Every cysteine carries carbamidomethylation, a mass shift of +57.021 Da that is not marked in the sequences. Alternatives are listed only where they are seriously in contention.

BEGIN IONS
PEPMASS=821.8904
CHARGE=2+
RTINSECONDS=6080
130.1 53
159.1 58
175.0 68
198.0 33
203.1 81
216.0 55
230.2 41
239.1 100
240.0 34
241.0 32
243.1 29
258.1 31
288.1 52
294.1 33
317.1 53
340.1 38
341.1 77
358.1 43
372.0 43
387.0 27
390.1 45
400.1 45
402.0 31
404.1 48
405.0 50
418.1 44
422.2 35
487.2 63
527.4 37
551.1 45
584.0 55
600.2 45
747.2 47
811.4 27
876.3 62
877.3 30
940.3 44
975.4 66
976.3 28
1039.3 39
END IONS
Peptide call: MANTWVEFLEQM[+15.9949]K (0.99)
Chemical formula: C73H111N17O22S2; Calculated monoisotopic mass: 1641.7531 Da; Precursor mass error: +8.0 ppm; Matched intensity: 31%; Source protein: Uncharacterized protein ORF126 (ORF126, F1D1E9); Location: 169-181; Neutral mass: 1641.766 Da
Fragment assignments:
ion	m/z
y2 +M[+15.9949]K	294.1
y3 +Q	422.2
y4 +E	551.1
y6 +FL	811.4
y7 +E	940.3
y8 +V	1039.3
b2 +MA	203.1
b3 +N	317.1
b4 +T	418.1
b4-H2O	400.1
a2	175.0
imm. W	159.1

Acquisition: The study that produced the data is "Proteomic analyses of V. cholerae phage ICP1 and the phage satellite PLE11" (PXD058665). Species listed for the study: Vibrio cholerae O1 biovar El Tor str. N16961 and Vibrio phage ICP1_2006_E. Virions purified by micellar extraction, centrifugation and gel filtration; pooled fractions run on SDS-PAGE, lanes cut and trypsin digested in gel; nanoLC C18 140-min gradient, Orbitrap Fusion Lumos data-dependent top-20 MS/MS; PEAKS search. Sample conditions: strain: ICP1_2006_Dha_E deltaCRISPR deltacas2-3; material: purified ICP1 virions; genotype: PLE-negative host; treatment: infection with ICP1_2006_Dha_E deltaCRISPR deltacas2-3 at MOI 2.5. Digestion was done with trypsin. Fragment spectra were generated by HCD and measured on Orbitrap Fusion Lumos. Fragment masses are of low resolution, good to about 0.5 m/z.